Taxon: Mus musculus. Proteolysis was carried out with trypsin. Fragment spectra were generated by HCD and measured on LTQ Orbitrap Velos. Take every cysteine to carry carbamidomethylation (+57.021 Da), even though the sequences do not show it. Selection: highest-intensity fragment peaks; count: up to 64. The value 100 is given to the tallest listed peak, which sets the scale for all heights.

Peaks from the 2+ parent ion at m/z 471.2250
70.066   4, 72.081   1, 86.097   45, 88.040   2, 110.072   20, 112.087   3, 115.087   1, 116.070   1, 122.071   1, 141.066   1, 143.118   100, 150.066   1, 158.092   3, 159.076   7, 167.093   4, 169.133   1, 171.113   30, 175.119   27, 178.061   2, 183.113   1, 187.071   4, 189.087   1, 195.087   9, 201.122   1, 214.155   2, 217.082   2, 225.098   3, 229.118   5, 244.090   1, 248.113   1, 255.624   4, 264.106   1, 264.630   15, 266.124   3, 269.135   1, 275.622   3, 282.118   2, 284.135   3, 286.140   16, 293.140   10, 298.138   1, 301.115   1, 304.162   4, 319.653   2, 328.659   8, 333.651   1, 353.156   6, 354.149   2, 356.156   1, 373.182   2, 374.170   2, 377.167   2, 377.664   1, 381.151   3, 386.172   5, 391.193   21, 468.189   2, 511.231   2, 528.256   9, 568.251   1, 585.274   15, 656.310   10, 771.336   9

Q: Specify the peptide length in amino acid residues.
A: Its length is 9 residues.

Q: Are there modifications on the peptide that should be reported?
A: Modifications to report: none.

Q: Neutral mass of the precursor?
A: A neutral mass of 940.435 Da follows from (m/z − 1.00728) × 2.

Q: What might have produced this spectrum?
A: GLDAGHSER [high, 99%]

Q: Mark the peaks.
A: immonium L/I 86.097, immonium D 88.040, immonium H 110.072, immonium R-NH3 112.087, a_2 143.118, y_1-NH3 158.092, int DA-CO 159.076, int GH-CO 167.093, b_2 171.113, y_1 175.119, int DA 187.071, int SE-CO 189.087, int GH 195.087, int LD-CO 201.122, int SE 217.082, int HS 225.098, int LD 229.118, y_4-H2O 2+ 255.624, y_4 2+ 264.630, int AGH 266.124, int GHS 282.118, y_5-H2O 2+ 284.135, b_3 286.140, y_5 2+ 293.140, y_2 304.162, y_6 2+ 328.659, int AGHS 353.156, y_3-H2O 373.182, y_3-NH3 374.170, y_7-H2O 2+ 377.167, y_7-NH3 2+ 377.664, int DAGH 381.151, y_7 2+ 386.172, y_3 391.193, y_4-NH3 511.231, y_4 528.256, y_5-NH3 568.251, y_5 585.274, y_6 656.310, y_7 771.336

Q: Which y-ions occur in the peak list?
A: y1, y2, y3, y4, y5, y6 and y7.

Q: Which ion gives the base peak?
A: m/z 143.118 is a_2: the first 2 residues (GL), charge 1+, minus CO.

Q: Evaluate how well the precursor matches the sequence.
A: theoretical_mz=471.2254; error=-0.9 ppm.

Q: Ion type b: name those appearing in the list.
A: b2 and b3.